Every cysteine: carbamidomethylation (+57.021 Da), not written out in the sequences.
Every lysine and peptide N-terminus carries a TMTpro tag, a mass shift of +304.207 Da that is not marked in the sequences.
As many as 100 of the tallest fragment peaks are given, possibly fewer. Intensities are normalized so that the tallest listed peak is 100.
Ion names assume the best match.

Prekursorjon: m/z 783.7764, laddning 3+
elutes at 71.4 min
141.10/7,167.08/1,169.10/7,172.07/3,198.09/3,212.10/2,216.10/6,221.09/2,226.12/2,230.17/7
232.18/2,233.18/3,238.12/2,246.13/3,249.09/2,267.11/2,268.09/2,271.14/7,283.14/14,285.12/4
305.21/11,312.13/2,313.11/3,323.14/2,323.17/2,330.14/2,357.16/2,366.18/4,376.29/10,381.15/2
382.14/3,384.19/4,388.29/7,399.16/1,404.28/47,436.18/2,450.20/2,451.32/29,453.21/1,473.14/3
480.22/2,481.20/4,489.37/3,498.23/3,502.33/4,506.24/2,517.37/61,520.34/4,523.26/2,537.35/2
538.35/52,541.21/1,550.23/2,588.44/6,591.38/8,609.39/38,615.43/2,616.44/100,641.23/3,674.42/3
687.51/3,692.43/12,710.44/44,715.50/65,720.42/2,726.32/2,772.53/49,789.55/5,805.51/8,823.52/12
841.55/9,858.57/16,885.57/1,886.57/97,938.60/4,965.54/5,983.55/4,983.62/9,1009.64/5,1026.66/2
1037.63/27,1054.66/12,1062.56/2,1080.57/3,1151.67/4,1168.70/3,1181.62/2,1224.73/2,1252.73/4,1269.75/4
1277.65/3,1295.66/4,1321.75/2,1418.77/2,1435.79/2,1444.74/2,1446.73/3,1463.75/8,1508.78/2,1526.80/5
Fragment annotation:
| m/z | ion |
|---|---|
| 616.44 | b3 |
| 886.57 | b6 |
| 715.50 | b4 |
| 517.37 | b2 |
| 538.35 | y2 |
| 772.53 | b5 |
| 404.28 | b1 |
| 710.44 | y4 |
| 609.39 | y3 |
| 451.32 | y1 |
| 1037.63 | b8-NH3 |
| 858.57 | a6 |
| 283.14 | internal-NPA |
| 692.43 | y4-H2O |
| 1054.66 | b8 |
| 823.52 | y5 |
| 305.21 | whole tag |
| 376.29 | a1 |
| 983.62 | b7 |
| 1463.75 | y11 |
| 805.51 | y5-H2O |
| 591.38 | y3-H2O |
| 169.10 | internal-PA |
| 271.14 | internal-VGN |
| 141.10 | internal-PA-CO |
| 588.44 | a3 |
| 216.10 | internal-NT |
| 965.54 | y6-H2O |
| 1526.80 | b12 |
| 1295.66 | y9 |
| 520.34 | y2-H2O |
| 1252.73 | b10-NH3 |
| 1151.67 | b9-NH3 |
| 983.55 | y6 |
| 384.19 | internal-PANT |
| 481.20 | internal-PANTN[Ammonia-loss] |
| 1269.75 | b10 |
| 489.37 | a2 |
| 1080.57 | y7 |
| 687.51 | a4 |
| 473.14 | internal-NTN[Ammonia-loss]C |
| 1446.73 | y11-NH3 |
| 313.11 | internal-NTN[Ammonia-loss] |
| 1168.70 | b9 |
| 1277.65 | y9-H2O |
| 641.23 | internal-PANTN[Ammonia-loss]C |
| 198.09 | internal-NT-H2O |
| 172.07 | internal-GN |
| 1181.62 | y8 |
| 1026.66 | a8 |
| 1508.78 | b12-H2O |
| 212.10 | internal-NP |
| 1062.56 | y7-H2O |
First choice: VIVVGNPANTN[Ammonia-loss]CLTASK (85%)
Modifications: ammonia loss on N11; Precursor error: +2.3 ppm; Matched intensity: 87%; Cleavages seen: 16 of 16; Organism: Rattus norvegicus; Stretches of unproven order: none

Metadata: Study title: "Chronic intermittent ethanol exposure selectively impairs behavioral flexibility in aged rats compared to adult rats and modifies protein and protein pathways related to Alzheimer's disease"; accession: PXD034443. The biological source of the sample is Rattus norvegicus. Conditions of this sample: material: hippocampus; time: young adult (8 weeks old at start); tmt mix: ethanol gavage and water gavage rats; fraction: 16. Cleaved with trypsin. The instrument in this experiment was Q Exactive HF.